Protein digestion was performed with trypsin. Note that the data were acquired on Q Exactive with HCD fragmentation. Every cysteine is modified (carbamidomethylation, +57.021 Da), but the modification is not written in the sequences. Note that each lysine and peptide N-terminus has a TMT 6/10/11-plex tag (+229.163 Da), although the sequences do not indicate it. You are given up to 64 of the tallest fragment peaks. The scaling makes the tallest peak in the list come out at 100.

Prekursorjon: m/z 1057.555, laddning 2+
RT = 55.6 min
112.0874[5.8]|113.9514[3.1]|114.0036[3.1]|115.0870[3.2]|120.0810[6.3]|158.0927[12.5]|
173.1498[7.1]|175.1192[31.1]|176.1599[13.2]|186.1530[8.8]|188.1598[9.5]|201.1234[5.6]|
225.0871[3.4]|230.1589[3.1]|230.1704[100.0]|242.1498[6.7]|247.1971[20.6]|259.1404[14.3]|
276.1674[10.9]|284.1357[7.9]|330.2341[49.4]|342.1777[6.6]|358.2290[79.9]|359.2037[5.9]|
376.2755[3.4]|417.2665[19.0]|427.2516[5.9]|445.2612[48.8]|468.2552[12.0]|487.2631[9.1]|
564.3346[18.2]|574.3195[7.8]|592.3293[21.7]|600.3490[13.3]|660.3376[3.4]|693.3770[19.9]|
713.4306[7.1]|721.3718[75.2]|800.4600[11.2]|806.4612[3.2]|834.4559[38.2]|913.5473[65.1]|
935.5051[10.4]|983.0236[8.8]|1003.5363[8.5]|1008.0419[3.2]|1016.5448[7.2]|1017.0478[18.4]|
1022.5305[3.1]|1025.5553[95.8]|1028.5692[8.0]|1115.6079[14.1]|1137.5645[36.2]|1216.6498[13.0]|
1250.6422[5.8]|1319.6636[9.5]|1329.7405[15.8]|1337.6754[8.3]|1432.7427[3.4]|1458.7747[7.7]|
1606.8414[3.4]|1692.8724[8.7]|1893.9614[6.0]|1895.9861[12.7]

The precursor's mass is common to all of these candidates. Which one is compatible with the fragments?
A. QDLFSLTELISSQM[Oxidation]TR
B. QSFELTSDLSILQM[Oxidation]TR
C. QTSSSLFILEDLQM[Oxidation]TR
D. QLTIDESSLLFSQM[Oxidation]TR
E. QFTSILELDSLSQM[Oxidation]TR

B
The matched b and y ions number 3 for A, 12 for B, 3 for C, 7 for D and 5 for E.

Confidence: 0.99
Ions assigned:
mz,ion
112.0874,immonium R-NH3
120.0810,immonium F
158.0927,y1-NH3
175.1192,y1
201.1234,int(LS)
230.1704,tag ion
242.1498,int(LQ)
259.1404,y2-NH3
276.1674,y2
330.2341,a1
358.2290,b1
359.2037,y3-CH4SO
417.2665,a2
427.2516,b2-H2O
445.2612,b2
487.2631,y4-CH4SO
564.3346,a3
574.3195,b3-H2O
592.3293,b3
600.3490,y5-CH4SO
693.3770,a4
713.4306,y6-CH4SO
721.3718,b4
800.4600,y7-CH4SO
806.4612,a5
834.4559,b5
913.5473,y8-CH4SO
935.5051,b6
1022.5305,b7
1025.5553,p-CH4SO++
1028.5692,y9-CH4SO
1115.6079,y10-CH4SO
1137.5645,b8
1216.6498,y11-CH4SO
1250.6422,b9
1319.6636,b10-H2O
1329.7405,y12-CH4SO
1337.6754,b10
1432.7427,b11-H2O
1458.7747,y13-CH4SO
1692.8724,y15-CH4SO